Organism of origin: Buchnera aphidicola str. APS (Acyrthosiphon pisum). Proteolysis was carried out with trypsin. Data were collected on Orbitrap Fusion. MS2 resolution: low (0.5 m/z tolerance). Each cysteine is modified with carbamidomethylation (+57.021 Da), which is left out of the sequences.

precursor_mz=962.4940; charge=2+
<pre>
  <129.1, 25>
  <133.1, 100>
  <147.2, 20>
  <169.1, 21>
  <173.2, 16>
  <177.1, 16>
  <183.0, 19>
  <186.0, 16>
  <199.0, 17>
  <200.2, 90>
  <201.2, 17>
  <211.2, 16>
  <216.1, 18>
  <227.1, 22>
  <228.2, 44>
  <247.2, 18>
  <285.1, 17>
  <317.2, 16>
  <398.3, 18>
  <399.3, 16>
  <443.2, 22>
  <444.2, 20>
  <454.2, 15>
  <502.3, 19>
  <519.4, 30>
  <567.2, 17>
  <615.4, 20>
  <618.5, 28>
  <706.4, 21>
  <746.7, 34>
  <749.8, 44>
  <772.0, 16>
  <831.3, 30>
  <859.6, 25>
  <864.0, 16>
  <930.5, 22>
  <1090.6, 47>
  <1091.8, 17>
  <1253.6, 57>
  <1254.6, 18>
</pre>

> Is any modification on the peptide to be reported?
Negative.

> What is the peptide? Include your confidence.
NINTDLYCAIQVTTGIK (confidence 0.99)

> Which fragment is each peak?
129.1: y1-H2O
147.2: y1
200.2: a2
211.2: b2-NH3
228.2: b2
317.2: y3
443.2: b4
502.3: y5-NH3
519.4: y5
618.5: y6
746.7: y7
859.6: y8
930.5: y9
1090.6: y10
1253.6: y11
1254.6: y11 iso1

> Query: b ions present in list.
b2 and b4.